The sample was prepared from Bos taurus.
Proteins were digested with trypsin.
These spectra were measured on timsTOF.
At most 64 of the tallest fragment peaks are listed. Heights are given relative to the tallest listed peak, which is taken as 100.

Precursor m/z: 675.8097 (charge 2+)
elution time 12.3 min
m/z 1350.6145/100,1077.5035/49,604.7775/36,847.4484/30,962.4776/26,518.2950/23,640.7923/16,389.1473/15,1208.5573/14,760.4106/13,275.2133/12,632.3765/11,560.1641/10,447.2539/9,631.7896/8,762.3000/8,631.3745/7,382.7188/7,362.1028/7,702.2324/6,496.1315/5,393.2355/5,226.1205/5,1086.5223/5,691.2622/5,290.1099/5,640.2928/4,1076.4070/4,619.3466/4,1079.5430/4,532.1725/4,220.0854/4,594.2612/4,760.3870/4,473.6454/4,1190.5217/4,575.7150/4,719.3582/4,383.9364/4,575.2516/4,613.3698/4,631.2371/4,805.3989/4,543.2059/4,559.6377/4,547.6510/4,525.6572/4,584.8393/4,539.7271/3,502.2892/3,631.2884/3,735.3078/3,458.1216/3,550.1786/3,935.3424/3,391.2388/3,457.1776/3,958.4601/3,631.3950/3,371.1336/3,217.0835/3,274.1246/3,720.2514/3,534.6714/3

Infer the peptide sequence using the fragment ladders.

Given a precursor m/z of 675.8097 and a charge of 2+, the neutral mass equals 1349.605 Da.

y ladder, read from the C-terminal end, beginning with water plus a proton (19.018):
y2 275.2133: +256.1955 = a gap consistent with K + K
y4 447.2539: +172.0406 = possibly D + G
y5 518.2950: +71.0411 = A
y6 631.3745: +113.0795 = L/I
y7 760.4106: +129.0361 = E
y8 847.4484: +87.0378 = S
y9 962.4776: +115.0292 = D
y10 1077.5035: +115.0259 = D
y11 1208.5573: +131.0538 = M
Subtracting the last y ion from MH+: 142.05 = a gap consistent with A + A

b series, read from the N-terminus, beginning at a proton (1.007):
b 274.1246: +273.1173 = possibly C(+57.02) + L/I, or S + W
b 389.1473: +115.0227 = D
b 720.2514: +331.1041 = unidentified residues
b 1076.4070: +356.1556 = unidentified residues
From the last b ion to the whole peptide (MH+ - H2O): 256.19 = a gap consistent with K + K

Putting the steps together: [gap 142.05]MDDSELA[gap 172.0406][gap 256.1955]. This is not a full sequence. L = Leu or Ile.

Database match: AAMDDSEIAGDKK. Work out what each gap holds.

AA weighs 142.074, for the gap of 142.05.
GD weighs 172.048, for the gap of 172.0406.
KK weighs 256.190, for the gap of 256.1955.
Its calculated mass is 1349.613 Da, and the precursor gives 1349.605.

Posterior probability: 0.99
Peaks accounted for:
275.2133,y2
447.2539,y4
518.2950,y5
631.3745,y6
760.4106,y7
847.4484,y8
962.4776,y9
1077.5035,y10
1208.5573,y11
604.7775,y11^2
640.2928,y12^2
274.1246,b3
389.1473,b4
720.2514,b7
1076.4070,b11
613.3698,y6-H2O
1190.5217,y11-H2O
631.2884,y12-H2O^2
631.7896,y12-NH3^2
371.1336,b4-H2O
702.2324,b7-H2O
1350.6145,precursor
217.0835,internal SE
362.1028,internal MDD